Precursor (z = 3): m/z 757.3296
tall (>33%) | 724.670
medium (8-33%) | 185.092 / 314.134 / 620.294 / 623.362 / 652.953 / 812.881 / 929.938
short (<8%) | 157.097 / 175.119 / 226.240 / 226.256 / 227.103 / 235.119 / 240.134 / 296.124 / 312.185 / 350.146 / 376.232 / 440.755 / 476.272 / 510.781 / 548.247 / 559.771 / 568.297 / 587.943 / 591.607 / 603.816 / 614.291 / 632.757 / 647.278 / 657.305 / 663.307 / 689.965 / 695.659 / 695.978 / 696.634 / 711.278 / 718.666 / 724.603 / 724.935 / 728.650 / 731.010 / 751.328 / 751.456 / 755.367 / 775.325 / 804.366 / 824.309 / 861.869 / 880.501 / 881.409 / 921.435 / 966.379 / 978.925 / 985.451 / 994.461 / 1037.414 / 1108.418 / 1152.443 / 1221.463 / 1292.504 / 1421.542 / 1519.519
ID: SPEPHDSSEADS[+79.9663]AEKPTHIR
Probability correct: 0.99
Mods: phosphorylation on S12 | Chemical formula: C90H141N28O39P | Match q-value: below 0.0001 | Measured neutral mass: 2268.967 Da
Identified fragments: 724.670 -> p-H3PO4^3 | 623.362 -> y5 | 929.938 -> y17-H3PO4^2 | 652.953 -> y17^3 | 314.134 -> b3 | 185.092 -> b2 | 812.881 -> y15-H3PO4^2 | 978.925 -> y17^2 | 157.097 -> a2 | 751.328 -> p-H2O^3 | 376.232 -> y6^2 | 175.119 -> y1 | 235.119 -> internal PH | 751.456 -> y6 | 755.367 -> y14-H3PO4^2 | 881.409 -> y16-H3PO4^2 | 1421.542 -> b14-H3PO4 | 510.781 -> y9-H3PO4^2 | 476.272 -> y8^2 | 296.124 -> b3-H2O | 1152.443 -> b11 | 603.816 -> y11-H3PO4^2 | 559.771 -> y9^2 | 861.869 -> y15^2 | 966.379 -> b9 | 994.461 -> y18-H3PO4^2 | 880.501 -> y7 | 312.185 -> y5^2 | 350.146 -> internal PHD | 775.325 -> b15-H3PO4^2 | 227.103 -> internal PE | 1519.519 -> b14 | 1292.504 -> b13-H3PO4 | 1221.463 -> b12-H3PO4 | 568.297 -> y10-H3PO4^2 | 1037.414 -> b10 | 824.309 -> b15^2 | 440.755 -> y7^2 | 548.247 -> b5 | 711.278 -> b14-H3PO4^2

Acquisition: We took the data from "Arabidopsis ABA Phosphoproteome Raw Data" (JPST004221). Derived from Arabidopsis thaliana. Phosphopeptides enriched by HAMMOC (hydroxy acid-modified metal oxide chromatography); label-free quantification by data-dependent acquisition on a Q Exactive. Sample conditions: strain: Col-0; genotype: wild type; material: shoot; treatment: abscisic acid (ABA); dose: 50 µM; time: 90 min; extract: phosphopeptide enrichment (HAMMOC). Digested with trypsin. Run on Q Exactive, fragmented with HCD.